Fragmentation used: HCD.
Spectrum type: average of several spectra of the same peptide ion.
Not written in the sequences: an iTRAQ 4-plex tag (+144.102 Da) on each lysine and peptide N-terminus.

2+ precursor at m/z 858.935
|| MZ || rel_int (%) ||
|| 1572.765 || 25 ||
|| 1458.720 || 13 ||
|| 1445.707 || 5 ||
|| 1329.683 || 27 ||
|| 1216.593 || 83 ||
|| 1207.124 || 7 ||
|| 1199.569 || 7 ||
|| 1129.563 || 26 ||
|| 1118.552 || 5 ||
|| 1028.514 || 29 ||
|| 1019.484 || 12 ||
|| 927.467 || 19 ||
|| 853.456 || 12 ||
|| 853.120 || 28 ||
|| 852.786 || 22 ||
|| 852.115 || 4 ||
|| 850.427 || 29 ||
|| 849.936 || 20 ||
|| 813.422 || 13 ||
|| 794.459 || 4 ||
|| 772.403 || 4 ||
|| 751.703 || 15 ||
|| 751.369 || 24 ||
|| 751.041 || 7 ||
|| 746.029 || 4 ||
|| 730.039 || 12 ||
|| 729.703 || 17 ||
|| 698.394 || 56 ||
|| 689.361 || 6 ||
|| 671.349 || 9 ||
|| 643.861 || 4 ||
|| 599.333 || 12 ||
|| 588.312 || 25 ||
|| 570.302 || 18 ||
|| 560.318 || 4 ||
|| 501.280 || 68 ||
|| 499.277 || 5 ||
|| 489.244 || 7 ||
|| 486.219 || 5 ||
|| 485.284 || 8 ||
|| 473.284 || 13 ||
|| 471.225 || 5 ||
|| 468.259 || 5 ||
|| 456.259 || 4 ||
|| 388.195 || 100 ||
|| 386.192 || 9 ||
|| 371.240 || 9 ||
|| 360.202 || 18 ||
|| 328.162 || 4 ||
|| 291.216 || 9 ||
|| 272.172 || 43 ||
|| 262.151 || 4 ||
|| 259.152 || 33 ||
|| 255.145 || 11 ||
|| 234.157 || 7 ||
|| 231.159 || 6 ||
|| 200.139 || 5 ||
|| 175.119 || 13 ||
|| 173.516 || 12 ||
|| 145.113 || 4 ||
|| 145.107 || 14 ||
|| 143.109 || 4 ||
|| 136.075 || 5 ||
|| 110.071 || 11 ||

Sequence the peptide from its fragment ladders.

Neutral mass 1715.855 Da (precursor m/z 858.935, 2+).

y ladder (C-terminus first), start = water + proton (19.018):
y1 175.119: +156.101 = R
y2 272.172: +97.053 = P
y3 371.240: +99.068 = V
y4 485.284: +114.044 = N
y5 599.333: +114.049 = N
y6 698.394: +99.061 = V
y7 813.422: +115.028 = D
y8 927.467: +114.045 = N
y9 1028.514: +101.047 = T
y10 1129.563: +101.049 = T
y11 1216.593: +87.030 = S
y12 1329.683: +113.090 = L/I
y13 1458.720: +129.037 = E
From the final y ion to the full peptide (MH+): 258.14 = N with the terminal +144.10

The b-ion series, read from the N-terminus, with a start of 1.007 (one proton):
b1 259.152: +258.145 = N with the terminal +144.10
b2 388.195: +129.043 = E
b3 501.280: +113.085 = L/I
b4 588.312: +87.032 = S
b5 689.361: +101.049 = T
b 1019.484: +330.123 = a gap, not read here
b 1118.552: +99.068 = V
b 1445.707: +327.155 = a gap, not read here
Going from the last b ion to the whole peptide (MH+ minus water): 253.15 = maybe P + R; order not shown

The matching sequence is NEISTTNDVNNVPR, which has a calculated mass of 1715.856 Da. The mass differences alone cannot distinguish L from I.

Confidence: near certain, 99%
Identified fragments: intact tag 145.107 | y1 175.119 | a1 231.159 | y2-NH3 255.145 | b1 259.152 | y2 272.172 | VNN internal 328.162 | a2 360.202 | y3 371.240 | b2 388.195 | y4-NH3 468.259 | a3 473.284 | y4 485.284 | b3 501.280 | a4 560.318 | b4-H2O 570.302 | b4 588.312 | y5 599.333 | b5-H2O 671.349 | b5 689.361 | y6 698.394 | b6-H2O 772.403 | y7 813.422 | prec-H2O++ 849.936 | prec-NH3++ 850.427 | y8 927.467 | b8 1019.484 | y9 1028.514 | b9 1118.552 | y10 1129.563 | y11-NH3 1199.569 | y11 1216.593 | y12 1329.683 | b12 1445.707 | y13 1458.720